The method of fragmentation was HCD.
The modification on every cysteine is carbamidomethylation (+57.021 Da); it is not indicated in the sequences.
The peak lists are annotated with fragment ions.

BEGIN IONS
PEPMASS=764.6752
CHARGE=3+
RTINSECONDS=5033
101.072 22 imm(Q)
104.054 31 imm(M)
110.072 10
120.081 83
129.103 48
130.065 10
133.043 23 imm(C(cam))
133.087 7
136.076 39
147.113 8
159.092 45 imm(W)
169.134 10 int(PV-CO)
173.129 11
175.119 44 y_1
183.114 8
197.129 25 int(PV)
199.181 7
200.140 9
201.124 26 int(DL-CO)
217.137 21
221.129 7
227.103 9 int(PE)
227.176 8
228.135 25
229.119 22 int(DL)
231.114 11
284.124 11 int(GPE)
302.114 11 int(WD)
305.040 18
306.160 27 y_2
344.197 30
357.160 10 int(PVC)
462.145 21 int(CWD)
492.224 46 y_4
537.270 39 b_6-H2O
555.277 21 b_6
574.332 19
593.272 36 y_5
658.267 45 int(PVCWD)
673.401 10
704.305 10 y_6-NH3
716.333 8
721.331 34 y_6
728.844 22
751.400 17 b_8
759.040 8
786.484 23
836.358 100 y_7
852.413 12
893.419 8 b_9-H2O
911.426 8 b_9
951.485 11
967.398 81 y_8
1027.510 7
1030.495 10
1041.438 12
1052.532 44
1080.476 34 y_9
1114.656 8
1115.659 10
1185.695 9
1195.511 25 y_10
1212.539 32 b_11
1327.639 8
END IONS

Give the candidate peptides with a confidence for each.
LGPEGTPVCWDLMDQTGEMR
Estimated confidence: confident

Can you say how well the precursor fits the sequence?
Theory gives m/z 764.6746; the error is then +0.7 ppm.